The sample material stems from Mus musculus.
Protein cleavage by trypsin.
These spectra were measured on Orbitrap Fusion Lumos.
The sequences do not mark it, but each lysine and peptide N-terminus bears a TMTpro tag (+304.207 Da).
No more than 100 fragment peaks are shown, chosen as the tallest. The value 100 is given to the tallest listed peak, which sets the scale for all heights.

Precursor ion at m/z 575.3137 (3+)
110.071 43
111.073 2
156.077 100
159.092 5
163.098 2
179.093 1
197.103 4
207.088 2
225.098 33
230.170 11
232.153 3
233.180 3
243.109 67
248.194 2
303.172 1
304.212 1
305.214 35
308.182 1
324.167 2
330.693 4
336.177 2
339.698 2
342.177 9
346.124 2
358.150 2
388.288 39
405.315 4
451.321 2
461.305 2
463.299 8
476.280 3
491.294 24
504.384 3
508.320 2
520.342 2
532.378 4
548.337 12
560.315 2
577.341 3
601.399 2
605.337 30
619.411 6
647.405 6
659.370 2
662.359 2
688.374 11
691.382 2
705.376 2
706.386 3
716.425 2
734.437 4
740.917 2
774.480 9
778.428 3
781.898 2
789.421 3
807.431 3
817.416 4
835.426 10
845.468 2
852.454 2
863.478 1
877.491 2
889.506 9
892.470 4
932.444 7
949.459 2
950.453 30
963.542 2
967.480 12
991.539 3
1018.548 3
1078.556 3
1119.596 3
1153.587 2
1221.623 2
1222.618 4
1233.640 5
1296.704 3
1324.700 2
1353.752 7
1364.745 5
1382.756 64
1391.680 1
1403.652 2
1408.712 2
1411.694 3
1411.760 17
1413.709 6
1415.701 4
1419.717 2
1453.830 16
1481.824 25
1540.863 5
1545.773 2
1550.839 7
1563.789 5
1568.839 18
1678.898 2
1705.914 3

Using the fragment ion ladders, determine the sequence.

Neutral mass 1722.919 Da (precursor m/z 575.3137, 3+).

y ladder, read from the C-terminal end, beginning with water plus a proton (19.018):
y1 156.077: +137.059 = H
y2 243.109: +87.032 = S
y3 342.177: +99.068 = V
y4 774.480: +432.303 = K(+304.21)
y5 889.506: +115.026 = D
y6 1018.548: +129.042 = E
y7 1119.596: +101.048 = T
y8 1233.640: +114.044 = N
MH+ - last y ion: 490.29 = W with the terminal +304.21

b ions read from the N-terminal end; the starting point is a proton (1.007):
b1 491.294: +490.287 = W with the terminal +304.21
b2 605.337: +114.043 = N
b3 706.386: +101.049 = T
b4 835.426: +129.040 = E
b5 950.453: +115.027 = D
b6 1382.756: +432.303 = K(+304.21)
b7 1481.824: +99.068 = V
The last b ion falls 224.09 short of MH+ minus water, which corresponds to perhaps H + S (order unknown)

The matching sequence is WNTEDKVSH, which has a calculated mass of 1722.919 Da.

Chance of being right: 0.99
What each peak is: 156.077 y1, 243.109 y2, 342.177 y3, 774.480 y4, 889.506 y5, 1018.548 y6, 1119.596 y7, 1233.640 y8, 491.294 b1, 605.337 b2, 706.386 b3, 835.426 b4, 950.453 b5, 1382.756 b6, 1481.824 b7, 225.098 y2-H2O, 324.167 y3-H2O, 688.374 b3-H2O, 817.416 b4-H2O, 932.444 b5-H2O, 1364.745 b6-H2O, 1550.839 b8-H2O, 463.299 a1, 577.341 a2, 807.431 a4, 1453.830 a7, 346.124 TED internal, 504.384 KV-CO internal, 520.342 DK-CO internal, 532.378 KV internal, 548.337 DK internal, 601.399 KVS-H2O internal, 619.411 KVS internal, 647.405 DKV internal, 734.437 DKVS internal, 778.428 TEDK internal, 110.071 imm. H, 159.092 imm. W, 305.214 whole tag, 111.073 imm. H isotope